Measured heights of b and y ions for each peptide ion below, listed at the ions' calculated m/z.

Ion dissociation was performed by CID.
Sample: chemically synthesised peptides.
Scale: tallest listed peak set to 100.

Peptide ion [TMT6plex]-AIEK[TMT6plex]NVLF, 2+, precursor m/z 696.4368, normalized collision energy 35
301.207 7 b(1)
414.291 5 b(2)
450.800 5 b(4)++
489.795 1 y(6)++
507.821 40 b(5)++
543.334 38 b(3)
557.355 100 b(6)++
613.897 91 b(7)++
849.540 10 y(5)
978.582 7 y(6)
1091.666 7 y(7)
1113.703 1 b(6)

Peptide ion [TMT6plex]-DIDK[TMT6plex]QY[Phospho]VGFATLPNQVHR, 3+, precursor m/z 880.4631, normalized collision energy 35
312.178 4 y(2)
345.197 18 b(1)
375.704 3 y(6)++
411.246 4 y(3)
432.246 2 y(7)++
458.281 12 b(2)
465.787 6 b(4)++
482.770 1 y(8)++
518.288 2 y(9)++
529.816 22 b(5)++
539.305 6 y(4)
573.308 60 b(3)
591.823 4 y(10)++
620.333 7 y(11)++
651.331 41 b(6)++
653.348 10 y(5)
669.867 2 y(12)++
700.865 31 b(7)++
729.376 26 b(8)++
750.401 100 y(6)
791.382 10 y(13)++
802.910 36 b(9)++
838.428 67 b(10)++
855.412 12 y(14)++
863.485 47 y(7)
888.952 5 b(11)++
930.566 5 b(4)
945.494 19 b(12)++
964.532 32 y(8)
994.021 6 b(13)++
1034.041 74 y(15)++
1035.569 30 y(9)
1051.042 3 b(14)++
1058.625 4 b(5)
1091.554 7 y(16)++
1115.072 7 b(15)++
1148.096 16 y(17)++
1164.606 10 b(16)++
1182.638 14 y(10)
1233.135 21 b(17)++
1239.659 25 y(11)
1301.654 6 b(6)
1338.728 9 y(12)
1400.723 4 b(7)
1457.744 1 b(8)
1581.757 2 y(13)
1604.813 11 b(9)
1675.850 1 b(10)

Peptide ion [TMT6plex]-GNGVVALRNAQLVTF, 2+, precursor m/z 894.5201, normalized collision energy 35
401.235 2 b(2)
458.256 4 b(3)
498.811 3 b(8)++
555.833 4 b(9)++
557.324 10 b(4)
591.351 4 b(10)++
655.381 48 b(11)++
656.393 15 b(5)
665.896 1 y(12)++
678.382 1 y(6)
711.923 71 b(12)++
727.430 8 b(6)
761.457 100 b(13)++
811.981 66 b(14)++
840.514 9 b(7)
948.526 5 y(8)
996.615 2 b(8)
1061.610 4 y(9)
1110.658 1 b(9)
1132.647 5 y(10)
1181.695 2 b(10)
1231.716 8 y(11)
1309.754 3 b(11)
1387.806 2 y(13)
1422.838 2 b(12)
1501.849 1 y(14)
1521.906 2 b(13)

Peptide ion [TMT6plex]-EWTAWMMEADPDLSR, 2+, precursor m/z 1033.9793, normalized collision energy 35
359.213 6 b(1)
375.235 14 y(3)
387.193 1 y(7)++
490.262 4 y(4)
517.235 6 y(9)++
545.292 5 b(2)
587.315 77 y(5)
646.340 11 b(3)
702.342 6 y(6)
711.313 2 y(12)++
717.377 13 b(4)
761.837 2 y(13)++
773.379 11 y(7)
854.877 7 y(14)++
902.421 13 y(8)
903.456 20 b(5)
1164.502 13 y(10)
1165.537 13 b(7)
1294.580 8 b(8)
1350.582 11 y(11)
1365.617 12 b(9)
1421.619 8 y(12)
1480.644 100 b(10)
1522.667 4 y(13)
1577.697 2 b(11)
1692.724 6 b(12)
1708.746 4 y(14)
1892.840 5 b(14)

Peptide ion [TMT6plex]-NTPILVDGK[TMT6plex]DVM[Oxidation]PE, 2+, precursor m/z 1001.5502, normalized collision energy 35
344.213 5 b(1)
445.261 14 b(2)
655.398 14 b(4)
698.932 14 b(9)++
756.445 76 b(10)++
768.482 19 b(5)
805.980 62 b(11)++
867.550 19 b(6)
879.497 100 b(12)++
928.024 10 b(13)++
982.577 81 b(7)
1020.523 48 y(7)
1135.550 14 y(8)
1234.619 10 y(9)
1347.703 5 y(10)
1557.840 14 y(12)

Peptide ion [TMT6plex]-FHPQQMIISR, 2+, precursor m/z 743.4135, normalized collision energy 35
262.151 1 y(2)
375.235 3 y(3)
377.239 33 b(1)
434.237 15 b(5)++
486.768 26 y(8)++
488.319 2 y(4)
499.758 22 b(6)++
514.298 48 b(2)
555.298 10 y(9)++
556.300 14 b(7)++
611.350 1 b(3)
612.842 6 b(8)++
619.360 5 y(5)
656.358 6 b(9)++
747.418 2 y(6)
867.467 3 b(5)
875.477 6 y(7)
972.530 100 y(8)
998.508 3 b(6)
1109.588 44 y(9)
1111.592 7 b(7)
1224.676 4 b(8)
1311.708 6 b(9)